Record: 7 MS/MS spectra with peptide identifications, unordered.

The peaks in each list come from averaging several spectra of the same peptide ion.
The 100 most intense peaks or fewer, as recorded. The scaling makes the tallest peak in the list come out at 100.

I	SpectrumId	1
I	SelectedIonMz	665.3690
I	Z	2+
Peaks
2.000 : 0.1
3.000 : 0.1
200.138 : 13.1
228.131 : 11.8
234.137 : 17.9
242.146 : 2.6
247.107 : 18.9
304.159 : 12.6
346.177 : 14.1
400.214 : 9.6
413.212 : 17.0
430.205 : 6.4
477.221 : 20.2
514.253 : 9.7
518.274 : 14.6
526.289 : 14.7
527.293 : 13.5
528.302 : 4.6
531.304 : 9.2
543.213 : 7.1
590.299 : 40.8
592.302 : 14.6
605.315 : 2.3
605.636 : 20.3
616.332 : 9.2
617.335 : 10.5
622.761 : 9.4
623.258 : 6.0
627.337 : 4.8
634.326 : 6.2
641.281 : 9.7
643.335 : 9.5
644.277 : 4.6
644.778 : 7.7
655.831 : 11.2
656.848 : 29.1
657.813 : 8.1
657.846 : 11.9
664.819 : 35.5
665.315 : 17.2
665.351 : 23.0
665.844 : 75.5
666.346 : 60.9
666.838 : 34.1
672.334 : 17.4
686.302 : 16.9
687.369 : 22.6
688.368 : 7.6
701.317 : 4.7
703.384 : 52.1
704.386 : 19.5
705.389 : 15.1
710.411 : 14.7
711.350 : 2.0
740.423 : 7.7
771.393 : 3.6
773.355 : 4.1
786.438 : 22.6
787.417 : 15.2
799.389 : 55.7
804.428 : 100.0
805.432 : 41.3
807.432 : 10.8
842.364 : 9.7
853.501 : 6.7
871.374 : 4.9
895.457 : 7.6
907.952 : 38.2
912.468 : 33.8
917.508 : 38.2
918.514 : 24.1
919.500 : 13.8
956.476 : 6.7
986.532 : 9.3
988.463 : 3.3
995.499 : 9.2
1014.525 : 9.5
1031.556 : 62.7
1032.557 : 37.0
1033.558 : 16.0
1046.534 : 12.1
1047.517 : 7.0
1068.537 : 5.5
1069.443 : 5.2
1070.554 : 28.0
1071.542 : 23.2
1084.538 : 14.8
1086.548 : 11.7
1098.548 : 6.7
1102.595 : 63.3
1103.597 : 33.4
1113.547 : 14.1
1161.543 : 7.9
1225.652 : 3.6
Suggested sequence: NLANLTLIMGNR
Posterior probability: 99%
Calculated mass: 1328.7235 Da | Stretches of unproven order: N1-L2, G10-R12
What each peak is: 804.428 y7, 1102.595 y10, 1031.556 y9, 703.384 y6, 805.432 y7+i, 590.299 y5, 917.508 y8, 1032.557 y9+i, 1103.597 y10+i, 656.848 parent-NH3(2+), 918.514 y8+i, 665.351 parent(2+), 477.221 y4, 704.386 y6+i, 413.212 b4, 1033.558 y9+2i, 787.417 y7-NH3, 705.389 y6+2i, 526.289 b5, 346.177 y3, 200.138 a2, 228.131 b2, 400.214 int ANLT, 1014.525 y9-NH3, 740.423 b7, 853.501 b8, 627.337 b6

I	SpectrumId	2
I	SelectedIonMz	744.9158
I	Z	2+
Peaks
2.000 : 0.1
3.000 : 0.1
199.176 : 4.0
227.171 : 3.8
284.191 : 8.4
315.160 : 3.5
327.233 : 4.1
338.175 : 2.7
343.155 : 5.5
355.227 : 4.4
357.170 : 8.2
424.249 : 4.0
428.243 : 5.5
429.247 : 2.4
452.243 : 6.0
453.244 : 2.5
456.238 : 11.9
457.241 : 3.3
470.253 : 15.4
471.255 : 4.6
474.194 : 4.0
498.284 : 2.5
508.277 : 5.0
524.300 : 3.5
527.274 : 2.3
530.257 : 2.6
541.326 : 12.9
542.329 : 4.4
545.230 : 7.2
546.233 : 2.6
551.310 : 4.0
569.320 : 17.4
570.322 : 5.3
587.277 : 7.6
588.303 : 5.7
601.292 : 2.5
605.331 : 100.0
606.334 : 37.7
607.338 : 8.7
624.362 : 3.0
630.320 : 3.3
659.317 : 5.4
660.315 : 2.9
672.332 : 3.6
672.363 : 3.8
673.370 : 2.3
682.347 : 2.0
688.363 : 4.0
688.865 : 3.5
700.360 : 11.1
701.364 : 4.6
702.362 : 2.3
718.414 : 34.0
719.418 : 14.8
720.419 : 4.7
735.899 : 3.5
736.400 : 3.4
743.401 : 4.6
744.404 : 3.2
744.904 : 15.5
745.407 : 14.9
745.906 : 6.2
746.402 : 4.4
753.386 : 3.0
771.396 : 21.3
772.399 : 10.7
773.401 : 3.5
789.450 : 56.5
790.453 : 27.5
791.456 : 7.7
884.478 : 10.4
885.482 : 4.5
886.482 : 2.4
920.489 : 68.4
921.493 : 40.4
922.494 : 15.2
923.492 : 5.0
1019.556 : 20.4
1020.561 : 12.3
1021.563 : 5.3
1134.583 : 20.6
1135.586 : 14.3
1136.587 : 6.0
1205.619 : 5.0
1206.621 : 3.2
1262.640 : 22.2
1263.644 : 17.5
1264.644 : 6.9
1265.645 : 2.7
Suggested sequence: LLGADVMAIPGLYR
Posterior probability: 99%
Calculated mass: 1487.8170 Da | Stretches of unproven order: G11-L12, Y13-R14
What each peak is: 605.331 y5, 920.489 y8, 789.450 y7, 921.493 y8+i, 606.334 y5+i, 718.414 y6, 790.453 y7+i, 1262.640 y12, 771.396 b8, 1134.583 y10, 1019.556 y9, 1263.644 y12+i, 569.320 b6, 744.904 parent(2+), 470.253 b5, 922.494 y8+2i, 745.407 parent(2+)+i, 719.418 y6+i, 1135.586 y10+i, 541.326 a6, 1020.561 y9+i, 700.360 b7, 772.399 b8+i, 884.478 b9, 607.338 y5+2i, 284.191 b3, 357.170 int LGAD, 791.456 y7+2i, 1264.644 y12+2i, 745.906 parent(2+)+2i, 452.243 b5-H2O, 1136.587 y10+2i, 588.303 y5-NH3, 343.155 int GADV, 1021.563 y9+2i, 570.322 b6+i, 923.492 y8+3i, 508.277 y4, 1205.619 y11, 720.419 y6+2i, 743.401 a8, 701.364 b7+i, 471.255 b5+i, 885.482 b9+i, 746.402 parent(2+)+3i, 542.329 a6+i, 355.227 b4, 327.233 a4, 551.310 b6-H2O, 688.363 y13(2+), 199.176 a2, 227.171 b2, 672.363 a7, 735.899 parent-H2O(2+), 688.865 y13(2+)+i, 773.401 b8+2i, 736.400 parent-H2O(2+)+i, 1206.621 y11+i, 744.404 a8+i, 753.386 b8-H2O, 1265.645 y12+3i, 338.175 y2, 453.244 b5-H2O+i, 886.482 b9+2i, 702.362 b7+2i, 673.370 a7+i, 682.347 b7-H2O

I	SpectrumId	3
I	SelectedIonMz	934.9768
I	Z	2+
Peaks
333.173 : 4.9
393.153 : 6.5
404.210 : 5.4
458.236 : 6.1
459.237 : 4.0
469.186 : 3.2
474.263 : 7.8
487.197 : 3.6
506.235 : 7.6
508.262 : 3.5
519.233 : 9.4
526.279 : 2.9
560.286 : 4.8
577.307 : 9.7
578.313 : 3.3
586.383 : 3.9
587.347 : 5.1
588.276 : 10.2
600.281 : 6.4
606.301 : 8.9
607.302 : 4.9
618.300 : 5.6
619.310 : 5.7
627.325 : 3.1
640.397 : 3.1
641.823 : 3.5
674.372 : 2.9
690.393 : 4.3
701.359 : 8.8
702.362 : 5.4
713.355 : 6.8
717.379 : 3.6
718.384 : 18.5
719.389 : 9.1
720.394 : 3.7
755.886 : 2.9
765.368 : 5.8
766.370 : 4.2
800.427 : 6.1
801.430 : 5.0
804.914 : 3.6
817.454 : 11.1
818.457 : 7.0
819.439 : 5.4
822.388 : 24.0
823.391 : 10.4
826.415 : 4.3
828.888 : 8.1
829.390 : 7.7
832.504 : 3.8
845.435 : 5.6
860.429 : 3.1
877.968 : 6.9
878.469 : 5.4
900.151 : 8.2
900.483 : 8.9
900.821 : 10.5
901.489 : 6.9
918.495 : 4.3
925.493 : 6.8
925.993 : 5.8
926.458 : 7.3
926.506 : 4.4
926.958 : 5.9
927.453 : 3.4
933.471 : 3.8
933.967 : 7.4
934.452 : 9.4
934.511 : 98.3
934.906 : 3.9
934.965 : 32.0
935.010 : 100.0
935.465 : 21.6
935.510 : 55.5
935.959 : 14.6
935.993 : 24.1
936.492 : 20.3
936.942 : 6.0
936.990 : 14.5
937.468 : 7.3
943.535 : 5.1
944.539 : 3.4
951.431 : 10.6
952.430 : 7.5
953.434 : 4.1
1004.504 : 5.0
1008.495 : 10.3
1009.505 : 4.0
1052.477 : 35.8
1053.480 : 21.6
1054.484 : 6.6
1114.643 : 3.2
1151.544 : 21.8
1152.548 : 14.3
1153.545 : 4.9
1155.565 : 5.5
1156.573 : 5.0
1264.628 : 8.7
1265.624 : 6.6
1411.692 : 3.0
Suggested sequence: LVMNFLVTEGFVDAADK
Posterior probability: 99%
Calculated mass: 1867.9390 Da | Stretches of unproven order: L1-V2, M3-N4, A15-K17
What each peak is: 1052.477 y10, 934.965 parent(2+), 822.388 y8, 1151.544 y11, 935.465 parent(2+)+i, 1053.480 y10+i, 718.384 b6, 935.959 parent(2+)+2i, 1152.548 y11+i, 817.454 b7, 951.431 y9, 823.391 y8+i, 588.276 b5-NH3, 519.233 y5, 719.389 b6+i, 900.483 b8-H2O, 701.359 b6-NH3, 1264.628 y12, 828.888 y15(2+), 474.263 int NFLV, 829.390 y15(2+)+i, 506.235 int MNFL, 952.430 y9+i, 926.458 parent-NH3(2+), 818.457 b7+i, 901.489 b8-H2O+i, 1054.484 y10+2i, 1265.624 y12+i, 393.153 int MNF, 458.236 b4, 800.427 b7-NH3, 926.958 parent-NH3(2+)+i, 765.368 y7, 618.300 y6, 702.362 b6-NH3+i, 404.210 y4, 801.430 b7-NH3+i, 1153.545 y11+2i, 333.173 y3, 690.393 a6, 918.495 b8, 766.370 y7+i, 953.434 y9+2i, 459.237 b4+i, 720.394 b6+2i, 927.453 parent-NH3(2+)+2i, 1411.692 y13

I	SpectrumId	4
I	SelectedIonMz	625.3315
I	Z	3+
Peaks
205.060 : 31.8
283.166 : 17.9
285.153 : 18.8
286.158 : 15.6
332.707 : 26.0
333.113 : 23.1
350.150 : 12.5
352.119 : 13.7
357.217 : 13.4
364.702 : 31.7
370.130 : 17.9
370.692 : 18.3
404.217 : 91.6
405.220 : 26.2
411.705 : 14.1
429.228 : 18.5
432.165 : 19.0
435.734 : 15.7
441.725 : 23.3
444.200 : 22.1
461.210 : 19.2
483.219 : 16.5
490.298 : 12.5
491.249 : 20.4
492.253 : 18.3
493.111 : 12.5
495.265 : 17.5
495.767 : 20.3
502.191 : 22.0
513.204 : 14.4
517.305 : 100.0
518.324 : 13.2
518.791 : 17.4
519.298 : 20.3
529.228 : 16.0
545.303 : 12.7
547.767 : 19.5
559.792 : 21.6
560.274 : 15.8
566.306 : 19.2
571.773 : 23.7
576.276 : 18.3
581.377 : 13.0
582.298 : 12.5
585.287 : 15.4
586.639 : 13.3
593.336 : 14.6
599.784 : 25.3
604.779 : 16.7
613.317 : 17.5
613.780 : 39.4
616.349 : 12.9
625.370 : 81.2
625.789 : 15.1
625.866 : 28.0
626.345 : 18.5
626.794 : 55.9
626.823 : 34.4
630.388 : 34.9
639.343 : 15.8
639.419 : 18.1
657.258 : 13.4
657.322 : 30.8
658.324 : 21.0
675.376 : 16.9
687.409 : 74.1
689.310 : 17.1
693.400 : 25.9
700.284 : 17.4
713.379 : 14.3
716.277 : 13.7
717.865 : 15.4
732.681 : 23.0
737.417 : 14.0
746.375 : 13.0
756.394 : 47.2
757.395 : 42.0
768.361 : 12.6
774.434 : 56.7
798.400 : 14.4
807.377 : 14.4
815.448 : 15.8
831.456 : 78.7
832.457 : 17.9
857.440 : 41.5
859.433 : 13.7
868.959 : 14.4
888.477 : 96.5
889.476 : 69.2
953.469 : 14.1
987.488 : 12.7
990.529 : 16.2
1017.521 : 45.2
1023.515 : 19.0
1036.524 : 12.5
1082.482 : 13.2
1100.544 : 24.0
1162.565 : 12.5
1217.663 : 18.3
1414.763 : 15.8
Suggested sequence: M(ox)GGAKPVVTEGGSGIITAGR
Posterior probability: 99%
Calculated mass: 1872.9727 Da | Stretches of unproven order: M1-G2, G3-A4, P6-V7, T17-R20
What each peak is: 517.305 y5, 888.477 y10, 404.217 y4, 831.456 y9, 687.409 y7, 889.476 y10+i, 774.434 y8, 756.394 b8, 1017.521 y11, 757.395 b8+i, 857.440 b9, 613.780 b14-H2O(2+), 630.388 y6, 205.060 b2, 657.322 b7, 405.220 y4+i, 1100.544 b12, 333.113 b4, 444.200 b5-NH3, 559.792 y12(2+), 658.324 b7+i, 461.210 b5, 429.228 b9(2+), 1217.663 y13, 832.457 y9+i, 639.343 b7-H2O, 435.734 y10-H2O(2+), 585.287 b13-H2O(2+), 593.336 b7-CH4SO, 798.400 y17-NH3(2+), 1082.482 b12-H2O, 1036.524 b12-CH4SO

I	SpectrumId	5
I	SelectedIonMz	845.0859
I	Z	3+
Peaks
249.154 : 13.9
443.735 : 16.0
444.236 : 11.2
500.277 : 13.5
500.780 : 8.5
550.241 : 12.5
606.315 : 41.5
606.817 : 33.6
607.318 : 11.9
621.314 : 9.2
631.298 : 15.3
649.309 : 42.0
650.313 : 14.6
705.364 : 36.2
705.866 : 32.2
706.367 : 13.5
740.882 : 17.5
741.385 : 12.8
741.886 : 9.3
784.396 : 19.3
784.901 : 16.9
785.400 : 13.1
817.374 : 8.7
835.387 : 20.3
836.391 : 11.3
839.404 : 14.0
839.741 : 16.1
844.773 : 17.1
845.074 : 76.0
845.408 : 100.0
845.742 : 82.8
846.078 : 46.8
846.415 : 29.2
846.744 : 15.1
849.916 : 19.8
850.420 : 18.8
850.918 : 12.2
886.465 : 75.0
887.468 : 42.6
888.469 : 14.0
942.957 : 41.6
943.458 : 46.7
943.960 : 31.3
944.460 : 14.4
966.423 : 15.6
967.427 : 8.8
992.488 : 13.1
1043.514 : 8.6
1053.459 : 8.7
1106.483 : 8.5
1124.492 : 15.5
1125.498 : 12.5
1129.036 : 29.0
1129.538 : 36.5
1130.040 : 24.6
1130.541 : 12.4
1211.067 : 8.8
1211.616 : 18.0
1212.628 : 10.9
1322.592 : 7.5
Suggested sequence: LYGDTVWMSAPTPDIPSFHVATK
Posterior probability: 90%
Calculated mass: 2532.2359 Da | Stretches of unproven order: L1-Y2, G3-T5, P11-T12, P13-D14, P16-K23
What each peak is: 845.408 parent(3+)+i, 845.742 parent(3+)+2i, 845.074 parent(3+), 886.465 y8, 846.078 parent(3+)+3i, 943.458 y17(2+)+i, 887.468 y8+i, 649.309 b6, 942.957 y17(2+), 606.315 y11(2+), 1129.538 y21(2+)+i, 705.364 y13(2+), 606.817 y11(2+)+i, 705.866 y13(2+)+i, 943.960 y17(2+)+2i, 1129.036 y21(2+), 1130.040 y21(2+)+2i, 835.387 b7, 849.916 y16(2+), 784.396 y15(2+), 850.420 y16(2+)+i, 1211.616 y11, 740.882 y14(2+), 784.901 y15(2+)+i, 839.741 parent-NH3(3+)+i, 443.735 y8(2+), 966.423 b8, 1124.492 b10, 631.298 b6-H2O, 650.313 b6+i, 944.460 y17(2+)+3i, 888.469 y8+2i, 839.404 parent-NH3(3+), 249.154 a2, 706.367 y13(2+)+2i, 500.277 y9(2+), 992.488 y18(2+), 785.400 y15(2+)+2i, 741.385 y14(2+)+i, 1125.498 b10+i, 550.241 b5, 1130.541 y21(2+)+3i, 850.918 y16(2+)+2i, 607.318 y11(2+)+2i, 836.391 b7+i, 444.236 y8(2+)+i, 1212.628 y11+i, 741.886 y14(2+)+2i, 621.314 a6, 967.427 b8+i, 817.374 b7-H2O, 1053.459 b9, 500.780 y9(2+)+i, 1106.483 b10-H2O, 1322.592 b12

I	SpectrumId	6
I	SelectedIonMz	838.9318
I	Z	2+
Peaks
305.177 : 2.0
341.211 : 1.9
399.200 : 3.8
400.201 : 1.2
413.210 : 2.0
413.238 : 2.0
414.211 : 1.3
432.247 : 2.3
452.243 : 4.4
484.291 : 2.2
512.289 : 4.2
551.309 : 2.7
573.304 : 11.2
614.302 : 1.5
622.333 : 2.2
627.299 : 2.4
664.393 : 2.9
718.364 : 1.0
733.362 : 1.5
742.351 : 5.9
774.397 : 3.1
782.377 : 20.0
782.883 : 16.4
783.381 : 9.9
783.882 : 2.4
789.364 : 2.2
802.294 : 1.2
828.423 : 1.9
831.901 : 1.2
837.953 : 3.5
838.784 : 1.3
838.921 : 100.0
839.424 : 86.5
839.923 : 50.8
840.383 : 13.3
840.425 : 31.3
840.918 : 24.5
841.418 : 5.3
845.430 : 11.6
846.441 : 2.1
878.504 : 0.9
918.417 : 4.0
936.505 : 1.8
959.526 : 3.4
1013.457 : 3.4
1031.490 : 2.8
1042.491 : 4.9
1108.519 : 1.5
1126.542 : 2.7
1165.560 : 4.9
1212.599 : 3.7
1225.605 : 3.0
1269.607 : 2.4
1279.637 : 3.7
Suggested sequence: LPGMIDDGDVLVFASK
Posterior probability: 99%
Calculated mass: 1675.8491 Da | Stretches of unproven order: P2-M4, D9-V10, A14-K16
What each peak is: 838.921 parent(2+), 839.424 parent(2+)+i, 839.923 parent(2+)+2i, 840.425 parent(2+)+3i, 782.377 y15(2+), 782.883 y15(2+)+i, 783.381 y15(2+)+2i, 742.351 b7, 1165.560 y11, 452.243 y4, 512.289 b5, 399.200 b4, 1013.457 b10, 1225.605 b12, 664.393 y6, 551.309 y5, 1126.542 b11, 627.299 b6, 783.882 y15(2+)+3i, 484.291 a5, 305.177 y3, 1108.519 b11-H2O, 400.201 b4+i, 878.504 y8

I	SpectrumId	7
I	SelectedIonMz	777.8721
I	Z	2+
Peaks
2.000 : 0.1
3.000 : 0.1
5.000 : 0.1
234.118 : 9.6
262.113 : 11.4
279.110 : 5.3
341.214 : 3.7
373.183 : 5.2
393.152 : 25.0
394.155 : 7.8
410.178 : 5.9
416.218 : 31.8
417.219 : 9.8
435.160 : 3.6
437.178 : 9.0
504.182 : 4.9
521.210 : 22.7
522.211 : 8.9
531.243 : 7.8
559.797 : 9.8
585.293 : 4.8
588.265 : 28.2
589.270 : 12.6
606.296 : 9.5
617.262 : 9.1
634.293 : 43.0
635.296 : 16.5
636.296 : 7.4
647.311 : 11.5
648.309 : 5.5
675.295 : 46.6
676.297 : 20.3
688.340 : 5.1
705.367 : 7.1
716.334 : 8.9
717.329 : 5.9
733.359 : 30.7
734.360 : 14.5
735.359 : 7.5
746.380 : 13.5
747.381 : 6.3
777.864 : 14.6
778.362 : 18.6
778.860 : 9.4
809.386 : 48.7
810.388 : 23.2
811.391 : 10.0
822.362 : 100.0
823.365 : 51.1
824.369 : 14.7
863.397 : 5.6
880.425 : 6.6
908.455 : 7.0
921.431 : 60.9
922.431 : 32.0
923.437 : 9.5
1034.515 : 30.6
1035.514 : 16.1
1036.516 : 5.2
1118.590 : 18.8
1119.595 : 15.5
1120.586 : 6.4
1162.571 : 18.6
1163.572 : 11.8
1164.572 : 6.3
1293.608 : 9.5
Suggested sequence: NFMQLVFSGDPSGR
Posterior probability: 99%
Calculated mass: 1553.7297 Da | Stretches of unproven order: N1-F2, P11-R14
What each peak is: 822.362 y8, 921.431 y9, 823.365 y8+i, 675.295 y7, 634.293 b5, 922.431 y9+i, 416.218 y4, 733.359 b6, 1034.515 y10, 588.265 y6, 393.152 b3, 521.210 b4, 676.297 y7+i, 778.362 parent(2+)+i, 1162.571 y11, 635.296 b5+i, 1035.514 y10+i, 824.369 y8+2i, 777.864 parent(2+), 734.360 b6+i, 589.270 y6+i, 1163.572 y11+i, 647.311 y12(2+), 262.113 b2, 417.219 y4+i, 234.118 a2, 606.296 a5, 1293.608 y12, 923.437 y9+2i, 778.860 parent(2+)+2i, 617.262 b5-NH3, 522.211 b4+i, 716.334 b6-NH3, 531.243 y5, 394.155 b3+i, 735.359 b6+2i, 636.296 b5+2i, 705.367 a6, 880.425 b7, 1164.572 y11+2i, 717.329 b6-NH3+i, 863.397 b7-NH3, 279.110 int FM, 373.183 int MQL, 1036.516 y10+2i, 504.182 b4-NH3, 341.214 int QLV

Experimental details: Species: Zea mays. Fragmentation method: CID.